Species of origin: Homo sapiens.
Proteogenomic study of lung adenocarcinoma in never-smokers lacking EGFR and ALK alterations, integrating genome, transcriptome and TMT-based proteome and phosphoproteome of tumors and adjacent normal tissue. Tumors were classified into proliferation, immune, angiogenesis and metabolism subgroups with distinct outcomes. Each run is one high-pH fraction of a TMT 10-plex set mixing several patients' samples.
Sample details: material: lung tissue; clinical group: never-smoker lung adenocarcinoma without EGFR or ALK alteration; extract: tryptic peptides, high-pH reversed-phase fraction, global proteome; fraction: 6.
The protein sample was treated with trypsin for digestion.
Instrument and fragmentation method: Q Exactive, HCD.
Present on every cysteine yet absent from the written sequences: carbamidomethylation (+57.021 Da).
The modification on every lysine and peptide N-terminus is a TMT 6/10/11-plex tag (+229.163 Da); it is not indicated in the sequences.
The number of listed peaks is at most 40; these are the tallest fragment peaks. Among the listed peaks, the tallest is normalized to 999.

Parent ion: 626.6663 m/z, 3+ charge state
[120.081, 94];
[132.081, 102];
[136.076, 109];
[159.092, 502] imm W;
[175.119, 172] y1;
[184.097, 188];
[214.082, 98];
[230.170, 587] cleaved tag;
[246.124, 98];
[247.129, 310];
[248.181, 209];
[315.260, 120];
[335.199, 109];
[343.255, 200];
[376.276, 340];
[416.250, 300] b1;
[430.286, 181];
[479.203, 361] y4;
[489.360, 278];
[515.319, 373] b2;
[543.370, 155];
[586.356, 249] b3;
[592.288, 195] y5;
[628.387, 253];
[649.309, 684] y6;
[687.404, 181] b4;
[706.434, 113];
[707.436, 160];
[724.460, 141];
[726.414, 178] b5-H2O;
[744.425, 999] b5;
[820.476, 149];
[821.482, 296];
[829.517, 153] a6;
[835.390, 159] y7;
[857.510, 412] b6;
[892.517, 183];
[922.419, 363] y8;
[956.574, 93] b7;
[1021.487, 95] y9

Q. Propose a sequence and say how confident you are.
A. {"WVATGIVSWGIGCSR": "confident, 99%"}

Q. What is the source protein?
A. Complement C1r subcomponent (C1R, P00736), residues 668 to 682.

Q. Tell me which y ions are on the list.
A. y1, y4, y5, y6, y7, y8 and y9.

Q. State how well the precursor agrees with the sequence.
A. The computed m/z is 626.6680; the error is therefore -2.7 ppm.

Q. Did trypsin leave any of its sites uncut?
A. Missed sites: 0.